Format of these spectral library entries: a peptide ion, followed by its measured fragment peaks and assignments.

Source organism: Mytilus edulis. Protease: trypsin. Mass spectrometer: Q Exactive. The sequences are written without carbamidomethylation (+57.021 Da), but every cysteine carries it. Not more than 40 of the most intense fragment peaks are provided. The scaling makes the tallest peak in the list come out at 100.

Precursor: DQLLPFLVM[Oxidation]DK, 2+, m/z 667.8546
101.071	6	imm. Q
102.055	4	?
110.071	16	?
120.081	86	imm. F
129.066	5	?
129.102	23	y1-H2O
130.086	6	y1-NH3
133.061	20	?
136.075	28	?
147.113	16	y1
159.091	5	?
171.076	4	?
173.128	4	?
175.118	8	?
201.122	6	?
216.095	4	a2
227.066	6	b2-NH3
227.173	5	internal-LL
244.092	100	b2
245.128	7	internal-PF
267.150	14	?
295.143	4	?
342.996	4	?
354.095	4	?
357.177	35	b3
358.213	7	internal-LPF
359.028	14	?
376.867	4	?
409.174	8	y3
410.171	6	?
490.194	4	?
508.247	6	y4
712.282	4	?
760.388	4	?
768.404	4	y6
801.447	33	y7-CH4SO
865.450	38	y7
866.441	5	?
925.476	4	?
978.526	5	y8
Conf.: 0.99

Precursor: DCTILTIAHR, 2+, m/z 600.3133
84.045	20	?
84.081	46	?
86.096	100	imm. L/I
88.039	11	a1
101.071	12	?
102.055	11	?
110.071	60	imm. H
120.080	35	?
129.102	74	?
130.086	16	?
133.060	29	?
136.075	32	?
147.112	26	?
159.076	14	?
169.133	8	?
173.128	10	?
175.118	38	y1
180.101	10	?
187.071	9	?
187.143	12	internal-TI-CO
197.128	9	internal-TI-H2O
199.180	11	?
201.122	13	?
215.138	10	internal-TI
268.091	23	?
276.063	18	b2
286.103	37	?
359.100	27	b3-H2O
377.112	17	b3
383.211	14	y3
420.241	9	?
472.184	11	b4-H2O
496.296	16	y4
597.346	51	y5
687.331	9	?
703.368	10	?
710.427	88	y6
823.510	31	y7
924.568	33	y8
925.560	13	?
Conf.: 0.99

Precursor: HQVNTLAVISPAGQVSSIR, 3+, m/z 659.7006
141.102	5	internal-PA-CO
169.096	5	internal-PA
175.118	9	y1
201.122	4	internal-IS
249.097	4	b2-NH3
266.124	10	b2
347.185	12	b6++
354.176	7	internal-PAGQ
365.189	6	b3
382.704	11	b7++
457.754	15	y9++
462.266	11	y4
479.234	4	b4
561.334	10	y5
562.270	8	b5-H2O
563.266	6	?
580.281	24	b5
634.298	7	?
675.357	7	b6-H2O
689.390	6	y6
693.364	17	b6
736.406	6	a7
746.409	38	y7
747.396	22	?
764.402	66	b7
817.451	26	y8
835.479	6	a8
845.456	6	?
846.451	7	b8-NH3
848.430	4	?
863.471	42	b8
896.483	5	y9-H2O
897.483	6	y9-NH3
905.455	10	?
914.502	100	y9
976.558	4	b9
984.513	4	y10-NH3
1001.534	61	y10
1019.489	11	?
1114.618	17	y11
Conf.: 0.99

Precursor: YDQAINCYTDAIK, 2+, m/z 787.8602
110.071	46	?
120.081	13	?
129.102	15	y1-H2O
130.086	13	y1-NH3
136.075	83	imm. Y
147.112	21	y1
175.119	10	?
200.102	14	internal-QA
233.090	11	?
234.144	11	?
244.092	21	internal-DQ
251.102	22	a2
260.196	11	y2
274.120	10	?
275.079	16	internal-NC
279.097	31	b2
288.118	10	internal-TDA
313.186	10	internal-QAI
315.129	26	internal-DQA
331.234	21	y3
407.155	55	b3
424.665	12	?
438.663	27	?
446.260	18	y4
478.191	37	b4
547.308	23	y5
611.205	16	?
639.810	10	y11-H2O++
710.368	28	y6
725.253	13	?
739.261	39	?
779.381	19	?
838.336	13	?
870.399	31	y7
876.311	10	?
967.416	15	y8-NH3
971.513	30	?
984.442	100	y8
1097.527	58	y9
1168.564	45	y10
Conf.: 0.99